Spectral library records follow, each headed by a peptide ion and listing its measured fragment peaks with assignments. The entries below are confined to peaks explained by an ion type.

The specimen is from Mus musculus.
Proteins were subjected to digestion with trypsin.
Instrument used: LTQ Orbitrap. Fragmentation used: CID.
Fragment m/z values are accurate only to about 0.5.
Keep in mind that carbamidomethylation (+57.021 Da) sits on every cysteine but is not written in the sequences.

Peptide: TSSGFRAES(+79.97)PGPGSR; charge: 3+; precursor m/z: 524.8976
189.03	5 b2
369.16	2 y7 2+
416.10	4 y4
456.30	75 y13-H2O 3+ or y5-NH3
492.33	22 parent-H3PO4 3+
547.31	6 y10 2+
600.25	3 y12-H3PO4 2+
620.81	5 y11 2+
649.47	20 y12 2+
692.97	100 y13 2+
Match confidence: 0.99